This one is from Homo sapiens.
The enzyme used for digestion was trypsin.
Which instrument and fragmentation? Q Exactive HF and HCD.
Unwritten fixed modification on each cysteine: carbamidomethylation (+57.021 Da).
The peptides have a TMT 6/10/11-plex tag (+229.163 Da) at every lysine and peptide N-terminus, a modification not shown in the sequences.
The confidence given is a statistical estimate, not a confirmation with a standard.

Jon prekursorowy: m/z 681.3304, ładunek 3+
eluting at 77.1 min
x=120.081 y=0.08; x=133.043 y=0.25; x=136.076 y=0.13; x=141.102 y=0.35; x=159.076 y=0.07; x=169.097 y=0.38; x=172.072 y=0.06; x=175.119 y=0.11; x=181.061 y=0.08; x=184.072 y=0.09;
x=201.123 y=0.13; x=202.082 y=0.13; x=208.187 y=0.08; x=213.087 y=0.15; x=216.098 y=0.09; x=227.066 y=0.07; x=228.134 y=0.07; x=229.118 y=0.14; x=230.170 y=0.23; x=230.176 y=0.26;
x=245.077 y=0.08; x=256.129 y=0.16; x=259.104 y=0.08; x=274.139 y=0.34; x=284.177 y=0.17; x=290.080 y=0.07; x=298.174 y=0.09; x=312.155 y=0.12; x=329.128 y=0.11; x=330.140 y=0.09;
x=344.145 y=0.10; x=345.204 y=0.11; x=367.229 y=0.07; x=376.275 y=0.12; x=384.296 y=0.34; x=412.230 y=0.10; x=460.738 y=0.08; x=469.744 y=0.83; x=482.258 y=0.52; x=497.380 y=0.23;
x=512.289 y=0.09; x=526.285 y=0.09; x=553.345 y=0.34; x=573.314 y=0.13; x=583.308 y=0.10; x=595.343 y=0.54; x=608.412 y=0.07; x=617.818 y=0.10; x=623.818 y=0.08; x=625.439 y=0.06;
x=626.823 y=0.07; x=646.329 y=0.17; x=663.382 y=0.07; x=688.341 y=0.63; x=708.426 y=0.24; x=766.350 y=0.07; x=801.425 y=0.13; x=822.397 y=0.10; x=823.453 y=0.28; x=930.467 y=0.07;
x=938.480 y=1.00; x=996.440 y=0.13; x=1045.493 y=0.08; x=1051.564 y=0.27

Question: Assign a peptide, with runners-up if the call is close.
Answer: HDIIDDINSGAVECPAS
How sure: firm, 99%

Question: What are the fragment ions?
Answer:
C(cam) immonium	133.043
PA-CO internal	141.102
y2-H2O+	159.076
PA internal	169.097
NS-H2O internal	184.072
DI-CO internal	201.123
NS internal	202.082
SGA internal	216.098
IN internal	228.134
DI internal	229.118
intact tag	230.170
y3-H2O+	256.129
NSG internal	259.104
y3+	274.139
EC internal	290.080
b3++	298.174
CPA internal	329.128
NSGA internal	330.140
IDD internal	344.145
b1+	367.229
b5++	412.230
b6-H2O++	460.738
b6++	469.744
b2+	482.258
b7++	526.285
b8++	583.308
b3+	595.343
b9-H2O++	617.818
b9++	626.823
b10-H2O++	646.329
b4+	708.426
b5+	823.453
b6+	938.480
b7+	1051.564

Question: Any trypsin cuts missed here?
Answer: Missed sites: 0.

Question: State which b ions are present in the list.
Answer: b1, b2, b3, b4, b5, b6, b7, b8 and b9.